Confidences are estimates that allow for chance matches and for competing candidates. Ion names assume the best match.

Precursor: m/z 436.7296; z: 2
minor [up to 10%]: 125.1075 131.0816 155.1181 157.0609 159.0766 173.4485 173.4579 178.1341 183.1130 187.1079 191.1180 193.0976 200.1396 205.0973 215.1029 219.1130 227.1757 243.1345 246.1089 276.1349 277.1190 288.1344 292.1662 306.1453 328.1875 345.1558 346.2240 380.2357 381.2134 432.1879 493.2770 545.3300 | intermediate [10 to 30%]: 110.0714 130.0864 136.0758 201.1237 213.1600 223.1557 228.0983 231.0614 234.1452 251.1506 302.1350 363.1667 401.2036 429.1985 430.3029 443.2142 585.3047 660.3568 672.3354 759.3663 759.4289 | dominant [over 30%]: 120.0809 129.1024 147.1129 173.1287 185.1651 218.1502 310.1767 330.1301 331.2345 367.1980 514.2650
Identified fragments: y1 147.1129, y2 310.1767, y3 367.1980, y4 514.2650, y5 585.3047, y6 672.3354, y7 759.3663, b2 201.1237, y1-H2O 129.1024, y1-NH3 130.0864, y2-H2O 292.1662, b2-H2O 183.1130, a2 173.1287, internal SSA-H2O 228.0983, internal SSA 246.1089, internal AFG 276.1349, internal SAF-H2O 288.1344, internal SAF 306.1453, internal SAFG 363.1667, Imm-F 120.0809, Imm-Y 136.0758
Proposed peptide: LSSAFGYK
Conf.: confident
Runners-up: none in contention
Elemental formula: C41H61N9O12
Precursor mass error: +0.8 ppm
Bonds covered: 7 of 7
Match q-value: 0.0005
From protein: Hep/Hag repeat protein (HMPREF0397_0351, D5RAW6)
Position in protein: 63-70
Organism: Fusobacterium nucleatum
Precursor neutral mass: 871.445 Da
Probable co-eluting peptide: IVDDVLAK [z=2] - b2 213.1600, y2 218.1502, b3 328.1875, y3 331.2345, y4 430.3029, b4 443.2142, y5 545.3300, y6 660.3568, y7 759.4289

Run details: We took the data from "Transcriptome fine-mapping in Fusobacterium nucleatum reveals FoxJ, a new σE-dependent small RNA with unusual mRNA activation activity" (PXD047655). Sample origin: Fusobacterium nucleatum subsp. nucleatum ATCC 23726. Experimental condition: strain: ATCC 23726; material: cells; genome: NZ_CP028109.1. Enzyme used for proteolysis: trypsin. Setup: Orbitrap Fusion, HCD.